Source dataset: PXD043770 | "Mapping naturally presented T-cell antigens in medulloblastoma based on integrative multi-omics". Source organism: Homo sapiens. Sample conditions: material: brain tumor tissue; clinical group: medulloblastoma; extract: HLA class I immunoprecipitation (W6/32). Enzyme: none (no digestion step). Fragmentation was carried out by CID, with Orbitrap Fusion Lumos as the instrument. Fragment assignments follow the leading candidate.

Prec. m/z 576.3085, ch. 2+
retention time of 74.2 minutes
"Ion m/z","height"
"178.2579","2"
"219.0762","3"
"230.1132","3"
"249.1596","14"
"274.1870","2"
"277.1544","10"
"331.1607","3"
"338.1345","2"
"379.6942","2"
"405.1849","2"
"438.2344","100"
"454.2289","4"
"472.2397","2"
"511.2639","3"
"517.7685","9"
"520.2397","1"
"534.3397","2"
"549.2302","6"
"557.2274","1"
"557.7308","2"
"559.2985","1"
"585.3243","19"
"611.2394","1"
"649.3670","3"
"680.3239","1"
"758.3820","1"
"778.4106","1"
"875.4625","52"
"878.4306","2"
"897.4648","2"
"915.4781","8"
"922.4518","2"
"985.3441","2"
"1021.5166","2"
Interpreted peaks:
| m/z | ion |
|---|---|
| 274.19 | y2 |
| 534.34 | y4 |
| 649.37 | y5 |
| 778.41 | y6 |
| 875.46 | y7 |
| 438.23 | y7(2+) |
| 277.15 | b2 |
| 878.43 | b7 |
| 517.77 | b8(2+) |
| 249.16 | a2 |
| 758.38 | int(PEDFIR) |
Peptide: YLPEDFIRV [99%]
Elemental formula: C55H82N12O15
Precursor error: +0.2 ppm
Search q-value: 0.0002
Protein match: Interleukin-1 receptor-associated kinase-like 2 (IRAK2, O43187)
Location: 381-389
Species: Homo sapiens
Residues whose order the peaks leave open: Y1-L2, F6-I7